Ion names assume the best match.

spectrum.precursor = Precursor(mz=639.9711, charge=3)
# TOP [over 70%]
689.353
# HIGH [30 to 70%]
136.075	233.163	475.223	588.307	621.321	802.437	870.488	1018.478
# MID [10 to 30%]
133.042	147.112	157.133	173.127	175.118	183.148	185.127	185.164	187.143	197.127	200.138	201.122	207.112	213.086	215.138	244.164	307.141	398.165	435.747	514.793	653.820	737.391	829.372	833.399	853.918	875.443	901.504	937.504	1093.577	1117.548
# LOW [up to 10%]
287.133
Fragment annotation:
147.112 y1 +K
307.141 y2 +C(cam)
875.443 y7
829.372 y13²⁺
233.163 a2
133.042 immonium C(cam)
Candidates, best first:
1) LFC(cam)LDHQEPVC(cam)LVC(cam)K 90%
Modifications: carbamidomethylation on C3, carbamidomethylation on C11 and carbamidomethylation on C14; Theoretical neutral mass: 1916.8947 Da; Precursor error: -1.7 ppm; Bond coverage: 4 of 14; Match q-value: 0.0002; Residues whose order the peaks leave open: L1-F2, C3-E8, P9-V13

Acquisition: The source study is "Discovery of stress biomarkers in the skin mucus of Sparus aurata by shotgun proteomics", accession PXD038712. Sample from Sparus aurata. Experimental condition: material: skin mucus; treatment: hypoxia. Protease used: trypsin. These spectra were measured on Q Exactive.